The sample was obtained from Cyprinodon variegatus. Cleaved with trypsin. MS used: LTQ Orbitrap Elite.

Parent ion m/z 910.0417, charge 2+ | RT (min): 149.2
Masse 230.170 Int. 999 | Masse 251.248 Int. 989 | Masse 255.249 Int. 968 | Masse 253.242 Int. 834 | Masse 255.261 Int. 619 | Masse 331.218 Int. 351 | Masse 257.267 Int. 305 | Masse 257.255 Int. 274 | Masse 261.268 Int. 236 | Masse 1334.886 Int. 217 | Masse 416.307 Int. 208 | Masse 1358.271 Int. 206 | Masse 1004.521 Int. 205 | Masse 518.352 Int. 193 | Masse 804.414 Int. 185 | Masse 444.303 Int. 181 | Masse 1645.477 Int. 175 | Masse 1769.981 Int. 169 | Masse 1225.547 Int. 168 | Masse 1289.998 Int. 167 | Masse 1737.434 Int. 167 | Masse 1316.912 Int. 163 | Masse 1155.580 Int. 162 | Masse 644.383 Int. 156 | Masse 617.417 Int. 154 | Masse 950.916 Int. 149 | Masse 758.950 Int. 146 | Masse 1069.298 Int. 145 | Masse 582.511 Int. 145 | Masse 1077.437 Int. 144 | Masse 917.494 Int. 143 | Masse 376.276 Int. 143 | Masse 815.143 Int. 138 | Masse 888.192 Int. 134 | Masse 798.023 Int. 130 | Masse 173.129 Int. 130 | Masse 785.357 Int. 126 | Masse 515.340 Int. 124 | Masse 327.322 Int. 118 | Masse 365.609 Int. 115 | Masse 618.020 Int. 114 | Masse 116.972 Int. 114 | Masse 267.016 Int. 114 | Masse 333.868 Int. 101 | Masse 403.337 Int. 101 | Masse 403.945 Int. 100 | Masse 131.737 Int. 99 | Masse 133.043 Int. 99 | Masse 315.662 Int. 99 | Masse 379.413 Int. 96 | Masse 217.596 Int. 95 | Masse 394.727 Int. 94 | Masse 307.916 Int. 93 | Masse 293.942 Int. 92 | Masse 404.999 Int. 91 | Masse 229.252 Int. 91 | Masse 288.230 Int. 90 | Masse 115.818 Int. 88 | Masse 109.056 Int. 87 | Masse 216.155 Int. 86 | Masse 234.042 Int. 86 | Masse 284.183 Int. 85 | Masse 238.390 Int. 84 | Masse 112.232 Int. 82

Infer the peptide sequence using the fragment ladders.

The 2+ precursor ion, m/z 910.0417, has neutral mass 1818.069 Da.

Here is the y series, read from the C-terminus and starting from water plus a proton (19.018):
y1 376.276: +357.258 = K(+229.16)
y3 518.352: +142.076 = a gap consistent with A + A
y4 617.417: +99.065 = V
Spacing between the final y ion and MH+: 1201.66 = a gap that this step does not resolve

Here is the b series, read from the N-terminus and starting from a proton (1.007):
b1 331.218: +330.211 = T with the terminal +229.16
b2 444.303: +113.085 = L/I
b3 515.340: +71.037 = A
b4 644.383: +129.043 = E
b5 804.414: +160.031 = C(+57.02)
b6 917.494: +113.080 = L/I
b7 1004.521: +87.027 = S

Given the precursor mass, the b ion at 1004.521 and the y ion at 617.417 break bonds that are 198.15 apart: a gap consistent with V + V

Combined: [TMT6plex]-TLAEC[Carbamidomethyl]LS{198.15}V{142.076}K[TMT6plex]. These steps give only the mass of each gap. Leu and Ile weigh the same, so both are written L.

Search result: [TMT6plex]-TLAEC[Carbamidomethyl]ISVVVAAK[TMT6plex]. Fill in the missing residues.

VV accounts for the 198.15 gap (calc. 198.137).
AA accounts for the 142.076 gap (calc. 142.074).
Whole peptide: calculated 1818.069 Da, measured 1818.069.

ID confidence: 99%
Identified fragments:
- 376.276: y1
- 518.352: y3
- 617.417: y4
- 331.218: b1
- 444.303: b2
- 515.340: b3
- 644.383: b4
- 804.414: b5
- 917.494: b6
- 1004.521: b7
- 416.307: a2
- 133.043: imm. C(cam)
- 230.170: tag ion